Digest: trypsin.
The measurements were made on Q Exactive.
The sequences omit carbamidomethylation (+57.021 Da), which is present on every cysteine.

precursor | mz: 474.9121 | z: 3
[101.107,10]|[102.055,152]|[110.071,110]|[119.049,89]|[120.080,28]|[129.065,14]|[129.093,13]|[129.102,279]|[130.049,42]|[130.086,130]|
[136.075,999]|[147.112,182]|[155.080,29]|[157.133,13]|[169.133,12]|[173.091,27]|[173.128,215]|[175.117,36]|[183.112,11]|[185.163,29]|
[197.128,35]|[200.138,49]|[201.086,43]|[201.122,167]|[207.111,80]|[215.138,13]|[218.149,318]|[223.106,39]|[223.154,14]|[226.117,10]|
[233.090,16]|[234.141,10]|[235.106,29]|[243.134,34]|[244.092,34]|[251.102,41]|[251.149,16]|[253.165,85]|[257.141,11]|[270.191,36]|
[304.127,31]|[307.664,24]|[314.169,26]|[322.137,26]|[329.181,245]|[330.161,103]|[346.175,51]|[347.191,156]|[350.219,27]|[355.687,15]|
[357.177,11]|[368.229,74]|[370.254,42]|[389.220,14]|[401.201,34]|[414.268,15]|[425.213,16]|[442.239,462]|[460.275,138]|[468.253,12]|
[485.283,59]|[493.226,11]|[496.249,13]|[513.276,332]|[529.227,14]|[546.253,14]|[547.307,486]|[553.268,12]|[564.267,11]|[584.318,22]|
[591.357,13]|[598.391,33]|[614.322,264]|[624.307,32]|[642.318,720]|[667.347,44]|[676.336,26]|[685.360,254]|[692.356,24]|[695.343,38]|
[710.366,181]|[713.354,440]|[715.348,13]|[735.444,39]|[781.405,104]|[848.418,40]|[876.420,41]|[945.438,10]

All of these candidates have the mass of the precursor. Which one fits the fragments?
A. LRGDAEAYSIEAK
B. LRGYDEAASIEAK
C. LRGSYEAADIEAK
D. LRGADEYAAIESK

A
Compare the matched b and y ions: 16 for A, 7 for B, 6 for C and 9 for D.

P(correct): 99%
Peak labels: {"y_1": 147.112, "y_2": 218.149, "y_3": 347.191, "y_4": 460.275, "y_5": 547.307, "y_6": 710.366, "y_6++": 355.687, "y_7": 781.405, "b_2": 270.191, "b_4": 442.239, "b_5": 513.276, "b_5++": 257.141, "b_6": 642.318, "b_7": 713.354, "b_7++": 357.177, "b_8": 876.420, "y_1-H2O": 129.102, "y_1-NH3": 130.086, "y_2-H2O": 200.138, "y_2-NH3": 201.122, "y_3-H2O": 329.181, "y_3-NH3": 330.161, "y_6-H2O": 692.356, "b_2-NH3": 253.165, "b_4-NH3": 425.213, "b_5-NH3": 496.249, "b_6-H2O": 624.307, "b_7-H2O": 695.343, "b_9-H2O": 945.438, "a_5": 485.283, "a_6": 614.322, "a_7": 685.360, "a_8": 848.418, "AE-CO internal": 173.091, "AE internal": 201.086, "AY-CO internal": 207.111, "IE-CO internal": 215.138, "YS-CO internal": 223.106, "YS-H2O internal": 233.090, "AY internal": 235.106, "IE internal": 243.134, "GDA internal": 244.092, "YS internal": 251.102, "AYS-H2O internal": 304.127, "IEA internal": 314.169, "AYS internal": 322.137, "SIEA internal": 401.201, "YSIE internal": 493.226, "imm(K)": 101.107, "imm(E)": 102.055, "imm(Y)": 136.075}